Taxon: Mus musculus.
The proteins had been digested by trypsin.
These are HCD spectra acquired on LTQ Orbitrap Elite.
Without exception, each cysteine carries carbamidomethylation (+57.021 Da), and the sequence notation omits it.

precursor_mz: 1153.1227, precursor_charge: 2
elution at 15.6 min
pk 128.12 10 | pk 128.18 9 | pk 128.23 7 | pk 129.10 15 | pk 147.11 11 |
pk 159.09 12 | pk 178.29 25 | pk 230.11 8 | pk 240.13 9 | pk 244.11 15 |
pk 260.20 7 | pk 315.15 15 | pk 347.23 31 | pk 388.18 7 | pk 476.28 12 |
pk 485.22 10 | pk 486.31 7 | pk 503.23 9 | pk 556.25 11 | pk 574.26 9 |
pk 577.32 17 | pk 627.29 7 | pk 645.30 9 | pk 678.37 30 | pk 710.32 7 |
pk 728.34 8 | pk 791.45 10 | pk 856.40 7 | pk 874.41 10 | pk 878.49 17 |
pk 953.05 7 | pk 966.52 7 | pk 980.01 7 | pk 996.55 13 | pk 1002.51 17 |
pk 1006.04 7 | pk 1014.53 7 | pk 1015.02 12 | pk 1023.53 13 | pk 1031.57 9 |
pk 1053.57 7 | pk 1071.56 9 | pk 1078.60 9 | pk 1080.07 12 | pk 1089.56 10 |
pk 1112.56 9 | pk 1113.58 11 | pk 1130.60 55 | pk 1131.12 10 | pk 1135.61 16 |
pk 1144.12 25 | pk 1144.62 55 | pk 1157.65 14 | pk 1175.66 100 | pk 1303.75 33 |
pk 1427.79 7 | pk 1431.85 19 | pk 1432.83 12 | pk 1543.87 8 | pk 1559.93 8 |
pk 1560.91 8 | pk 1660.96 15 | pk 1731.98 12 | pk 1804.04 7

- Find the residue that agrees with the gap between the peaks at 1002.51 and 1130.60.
  The residue mass of lysine (K) is 128.09, which matches the gap of 128.09.

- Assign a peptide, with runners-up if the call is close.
  WGASTAATQKKPSISITTESLK (0.95)

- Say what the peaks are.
  y1 +K 147.11; y2 +L 260.20; y3 +S 347.23; y4 +E 476.28; y5 +T 577.32; y6 +T 678.37; y7 +I 791.45; y8 +S 878.49; y10 +SI 1078.60; y11 +P 1175.66; y12 +K 1303.75; y13 +K 1431.85; y15 +TQ 1660.96; y16 +A 1731.98; y20(2+) 1031.57; b2 +WG 244.11; b3 +A 315.15; b5 +ST 503.23; b6 +A 574.26; b7 +A 645.30; b9 +TQ 874.41; b10 +K 1002.51; b11 +K 1130.60; b19(2+) 980.01; b20(2+) +S 1023.53; b21(2+) +L 1080.07; y1-H2O 129.10; y11-H2O 1157.65; b5-H2O 485.22; b6-H2O 556.25; b7-H2O 627.29; b8-H2O 728.34; b9-H2O 856.40; b11-NH3 1113.58; b20-H2O(2+) 1014.53; b20-NH3(2+) 1015.02; b21-NH3(2+) 1071.56; precursor-H2O(2+) 1144.12; precursor-NH3(2+) 1144.62; internal TQ 230.11; internal TQKK 486.31; imm W 159.09

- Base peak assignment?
  Ion y11 is the peak at m/z 1175.66: the last 11 residues (PSISITTESLK), charge 1+.

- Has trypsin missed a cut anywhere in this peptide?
  Missed sites: 1, after K10.